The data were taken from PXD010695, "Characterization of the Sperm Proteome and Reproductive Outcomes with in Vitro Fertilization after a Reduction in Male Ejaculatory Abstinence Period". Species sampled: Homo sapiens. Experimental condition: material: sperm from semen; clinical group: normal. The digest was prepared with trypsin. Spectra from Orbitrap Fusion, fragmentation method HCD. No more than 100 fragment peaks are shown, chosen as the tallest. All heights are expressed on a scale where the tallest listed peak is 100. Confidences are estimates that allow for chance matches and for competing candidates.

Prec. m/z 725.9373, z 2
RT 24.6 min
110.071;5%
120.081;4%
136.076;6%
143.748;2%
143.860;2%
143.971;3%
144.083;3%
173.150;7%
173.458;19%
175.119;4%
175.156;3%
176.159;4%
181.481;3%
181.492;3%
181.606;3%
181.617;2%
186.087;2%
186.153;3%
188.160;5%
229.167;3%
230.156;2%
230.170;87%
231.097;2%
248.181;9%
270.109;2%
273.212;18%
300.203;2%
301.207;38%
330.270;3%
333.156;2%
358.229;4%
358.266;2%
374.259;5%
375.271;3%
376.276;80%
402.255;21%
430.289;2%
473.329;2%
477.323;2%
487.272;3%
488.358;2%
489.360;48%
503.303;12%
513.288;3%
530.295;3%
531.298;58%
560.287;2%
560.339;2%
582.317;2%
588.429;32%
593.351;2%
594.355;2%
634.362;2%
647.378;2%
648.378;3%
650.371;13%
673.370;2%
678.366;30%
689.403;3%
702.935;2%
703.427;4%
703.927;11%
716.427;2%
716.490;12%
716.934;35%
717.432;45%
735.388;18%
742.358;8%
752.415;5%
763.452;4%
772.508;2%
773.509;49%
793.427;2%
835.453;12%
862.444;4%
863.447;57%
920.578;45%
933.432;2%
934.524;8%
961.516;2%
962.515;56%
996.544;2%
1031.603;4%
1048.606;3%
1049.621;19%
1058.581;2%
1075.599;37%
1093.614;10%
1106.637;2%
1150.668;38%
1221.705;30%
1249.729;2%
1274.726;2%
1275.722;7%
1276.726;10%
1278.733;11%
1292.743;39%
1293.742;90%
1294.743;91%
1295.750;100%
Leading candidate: [TMT6plex]-ATEFGQVLK[TMT6plex] (99%)
Mods: a TMT 6/10/11-plex tag on the N-terminus and a TMT 6/10/11-plex tag on K9 | Error: +0.2 ppm | Matched intensity: 60% | Bond coverage: 8 of 8 | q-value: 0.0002 | Neutral mass: 1449.860 Da | Stretches of unproven order: none
Peak identities: 376.276 (y1); 489.360 (y2); 588.429 (y3); 716.490 (y4); 773.509 (y5); 920.578 (y6); 1049.621 (y7); 1150.668 (y8); 301.207 (b1); 402.255 (b2); 531.298 (b3); 678.366 (b4); 735.388 (b5); 863.447 (b6); 962.515 (b7); 1075.599 (b8); 358.266 (y1-H2O); 1031.603 (y7-H2O); 513.288 (b3-H2O); 1058.581 (b8-NH3); 273.212 (a1); 374.259 (a2); 503.303 (a3); 650.371 (a4); 835.453 (a6); 934.524 (a7); 716.934 (precursor-H2O^2+); 186.087 (GQ internal); 231.097 (TE internal); 333.156 (FGQ internal); 120.081 (immonium F); 230.170 (whole tag); 717.432 (precursor-H2O^2+ isotope)